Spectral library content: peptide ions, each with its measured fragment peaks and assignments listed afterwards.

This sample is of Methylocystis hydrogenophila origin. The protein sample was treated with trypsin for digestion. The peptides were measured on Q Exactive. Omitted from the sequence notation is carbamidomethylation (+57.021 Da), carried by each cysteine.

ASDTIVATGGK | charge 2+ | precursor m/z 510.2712
72.082	8% (Imm-V)
74.061	18% (Imm-T)
83.061	9%
84.045	6%
84.081	15% (Imm-K-NH3)
86.097	30% (Imm-L/I)
87.056	5%
88.040	10% (Imm-D)
110.072	35%
113.071	14%
129.102	13% (y1-H2O)
130.087	5% (y1-NH3)
131.082	39% (a2)
141.066	12% (b2-H2O)
144.066	6%
145.097	7%
147.113	12% (y1)
159.077	44% (b2)
171.076	8%
175.119	8%
181.109	6%
186.124	5% (y2-H2O)
187.144	6% (int. TI-CO)
189.087	17% (int. DT-CO)
204.134	7% (y2)
209.103	14%
215.139	6% (int. TI)
217.082	22% (int. DT)
230.077	7%
256.093	22% (b3-H2O)
261.156	22% (y3)
262.152	18%
274.104	14% (b3)
286.104	8% (int. SDT-H2O)
304.115	8% (int. SDT)
312.155	7%
331.124	5%
357.140	26% (b4-H2O)
362.203	32% (y4)
375.151	24% (b4)
377.178	7%
399.186	5%
422.233	8% (y9-H2O^2)
433.240	39% (y5)
442.228	6%
460.242	6%
465.747	6% (y10-H2O^2)
466.238	24% (y10-NH3^2)
470.225	8% (b5-H2O)
490.262	16%
532.309	100% (y6)
580.326	5%
589.332	12%
628.329	11%
645.393	40% (y7)
646.407	7%
690.377	15%
746.441	31% (y8)
791.427	10%
810.381	10%
843.462	6% (y9-H2O)
861.468	34% (y9)
881.418	10%
948.503	8% (y10)
Certainty: near certain